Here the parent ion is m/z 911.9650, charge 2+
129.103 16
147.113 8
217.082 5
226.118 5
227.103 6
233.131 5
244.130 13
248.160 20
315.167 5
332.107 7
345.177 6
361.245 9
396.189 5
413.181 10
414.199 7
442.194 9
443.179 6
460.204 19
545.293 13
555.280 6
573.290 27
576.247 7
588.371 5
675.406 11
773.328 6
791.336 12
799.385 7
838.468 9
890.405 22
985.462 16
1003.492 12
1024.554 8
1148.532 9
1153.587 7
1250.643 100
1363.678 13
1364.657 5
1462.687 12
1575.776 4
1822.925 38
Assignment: KDTDLPEWYSQVITK, near certain
Modifications: none
Error: +0.3 ppm
Intensity explained: 85%
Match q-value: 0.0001
Neutral mass: 1821.915 Da
Fragment annotation: 129.103 is y1-H2O, 147.113 is y1, 217.082 is internal DT, 226.118 is b2-H2O, 227.103 is b2-NH3, 244.130 is b2, 248.160 is y2, 315.167 is internal SQV, 332.107 is internal DTD, 345.177 is b3, 361.245 is y3, 413.181 is internal PEW, 442.194 is b4-H2O, 443.179 is b4-NH3, 460.204 is b4, 545.293 is a5, 555.280 is b5-H2O, 573.290 is b5, 576.247 is internal PEWY, 588.371 is y5, 675.406 is y6, 791.336 is internal PEWYSQ, 799.385 is b7, 838.468 is y7, 985.462 is b8, 1024.554 is y8, 1148.532 is b9, 1153.587 is y9, 1250.643 is y10, 1462.687 is b12, 1575.776 is b13, 1822.925 is precursor

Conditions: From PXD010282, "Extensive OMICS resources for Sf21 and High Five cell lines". Species listed for the study: Spodoptera frugiperda and Trichoplusia ni. Conditions of this sample: strain: High Five; material: cells; extract: tryptic peptides, high pH reversed-phase prefractionated; method: MaxQuant Andromeda peak list, HCD FTMS. The proteins underwent trypsin digestion. Charge deconvolution was applied to those fragments whose charge was readable.